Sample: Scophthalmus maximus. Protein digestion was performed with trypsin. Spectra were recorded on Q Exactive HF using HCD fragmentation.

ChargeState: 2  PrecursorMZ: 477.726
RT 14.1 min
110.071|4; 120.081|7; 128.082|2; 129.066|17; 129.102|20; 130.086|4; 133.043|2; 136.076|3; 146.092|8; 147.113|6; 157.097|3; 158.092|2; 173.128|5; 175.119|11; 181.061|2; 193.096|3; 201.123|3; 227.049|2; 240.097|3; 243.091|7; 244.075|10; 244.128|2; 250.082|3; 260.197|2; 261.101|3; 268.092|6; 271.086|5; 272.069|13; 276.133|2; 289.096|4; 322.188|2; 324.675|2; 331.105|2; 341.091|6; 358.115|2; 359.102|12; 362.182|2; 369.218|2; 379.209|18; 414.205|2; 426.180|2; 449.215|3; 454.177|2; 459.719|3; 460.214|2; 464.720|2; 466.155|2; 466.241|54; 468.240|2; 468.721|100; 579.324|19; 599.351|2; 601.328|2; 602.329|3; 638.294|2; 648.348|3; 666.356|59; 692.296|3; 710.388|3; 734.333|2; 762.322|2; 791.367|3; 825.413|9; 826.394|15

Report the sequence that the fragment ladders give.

Precursor record: m/z 477.726 | charge 2+ | neutral mass 953.437 Da.

y ladder, read from the C-terminal end, beginning with water plus a proton (19.018):
y1 175.119: +156.101 = R
y2 322.188: +147.069 = F
y3 379.209: +57.021 = G
y4 466.241: +87.032 = S
y5 579.324: +113.083 = L/I
y6 666.356: +87.032 = S
y7 826.394: +160.038 = C(+57.02)
Gap from the last y ion to MH+: 128.05 = Q

The peptide comes out as QC[Carbamidomethyl]SLSGFR, calculated mass 953.439 Da. Caveat: nothing in these steps tells L from I.

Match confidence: secure
Peak assignments:
mz,ion
468.72,precursor-H2O^2+
666.36,y6
466.24,y4
579.32,y5
379.21,y3
826.39,y7
272.07,b2-NH3
359.10,b3-NH3
175.12,y1
120.08,F immonium
173.13,internal SL-CO
271.09,b2-H2O
289.10,b2
201.12,internal SL
261.10,a2
648.35,y6-H2O
449.22,y4-NH3
133.04,C(cam) immonium
762.32,b7-H2O
158.09,y1-NH3
322.19,y2
358.12,b3-H2O
362.18,y3-NH3
324.68,y6-H2O^2+